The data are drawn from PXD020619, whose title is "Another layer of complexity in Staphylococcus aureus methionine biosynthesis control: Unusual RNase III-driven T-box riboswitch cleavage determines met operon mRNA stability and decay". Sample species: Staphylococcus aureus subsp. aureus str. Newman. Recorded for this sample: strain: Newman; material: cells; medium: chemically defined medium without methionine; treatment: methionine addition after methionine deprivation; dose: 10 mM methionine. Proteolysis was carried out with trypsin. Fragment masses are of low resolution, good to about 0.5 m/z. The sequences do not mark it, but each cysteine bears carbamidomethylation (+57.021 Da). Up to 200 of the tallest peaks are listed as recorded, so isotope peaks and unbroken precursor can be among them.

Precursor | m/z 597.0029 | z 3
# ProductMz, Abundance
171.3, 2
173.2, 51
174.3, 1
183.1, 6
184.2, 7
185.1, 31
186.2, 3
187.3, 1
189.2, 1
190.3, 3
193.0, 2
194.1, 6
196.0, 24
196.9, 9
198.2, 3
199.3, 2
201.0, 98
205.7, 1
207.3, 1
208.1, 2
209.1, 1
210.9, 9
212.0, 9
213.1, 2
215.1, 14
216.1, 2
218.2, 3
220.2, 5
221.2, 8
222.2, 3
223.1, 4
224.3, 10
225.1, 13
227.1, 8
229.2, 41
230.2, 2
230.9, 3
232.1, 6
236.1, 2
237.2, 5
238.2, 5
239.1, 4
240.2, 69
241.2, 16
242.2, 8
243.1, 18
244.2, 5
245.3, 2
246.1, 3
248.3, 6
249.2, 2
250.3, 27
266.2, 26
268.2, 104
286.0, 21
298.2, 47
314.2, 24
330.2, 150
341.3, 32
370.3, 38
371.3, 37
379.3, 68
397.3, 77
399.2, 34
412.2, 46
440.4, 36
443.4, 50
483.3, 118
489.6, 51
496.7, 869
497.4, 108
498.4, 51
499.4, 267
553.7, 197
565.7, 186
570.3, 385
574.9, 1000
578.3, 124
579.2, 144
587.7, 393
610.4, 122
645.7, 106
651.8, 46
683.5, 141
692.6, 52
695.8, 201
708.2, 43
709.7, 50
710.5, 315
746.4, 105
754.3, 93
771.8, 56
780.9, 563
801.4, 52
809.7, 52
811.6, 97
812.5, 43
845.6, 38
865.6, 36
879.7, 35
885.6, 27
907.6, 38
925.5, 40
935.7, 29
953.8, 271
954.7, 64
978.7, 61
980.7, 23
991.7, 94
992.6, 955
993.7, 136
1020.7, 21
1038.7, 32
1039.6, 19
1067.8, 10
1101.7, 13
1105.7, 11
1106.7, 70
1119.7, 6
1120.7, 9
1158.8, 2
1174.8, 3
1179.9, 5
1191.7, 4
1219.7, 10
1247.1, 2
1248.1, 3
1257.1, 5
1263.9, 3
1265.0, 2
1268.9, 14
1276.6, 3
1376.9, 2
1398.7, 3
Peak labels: 185.1 (y1 +R[+10.0083]), 298.2 (y2 +I), 412.2 (y3 +N), 499.4 (y4 +S), 250.3 (y4²⁺), 570.3 (y5 +A), 683.5 (y6 +L), 754.3 (y7 +A), 811.6 (y8 +G), 1038.7 (y10 +QV), 695.8 (y13²⁺ +SK[+8.0142]E), 780.9 (y15²⁺ +GI), 845.6 (y16²⁺ +E), 229.2 (b2 +VE), 399.2 (b4 +GI), 879.7 (b8), 440.4 (b8²⁺), 978.7 (b9 +V), 1106.7 (b11 +GA), 553.7 (b11²⁺), 610.4 (b12²⁺ +L), 645.7 (b13²⁺ +A), 746.4 (b15²⁺ +SN), 1020.7 (y10-H2O), 268.2 (b3-H2O), 201.0 (a2), 812.5 (y8 isotope), 1039.6 (y10 isotope)
Call: VEGISK[+8.0142]EQVGALASNIR[+10.0083] 0.99
Mods: a heavy SILAC label on K6 and a heavy SILAC label on R17
Molecular formula: C63[13C]12H131N17[15N]6O26
Monoisotopic mass: 1787.9860 Da
Matched intensity: 32%
Backbone bonds with an ion: 13 of 16
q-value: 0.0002
From protein: Large ribosomal subunit protein uL6 (rplF, A6QJ77)
Position in protein: 133-149
Taxon: Staphylococcus aureus
Neutral mass: 1787.987 Da
Residues the ladder does not order: G3-I4, S5-E7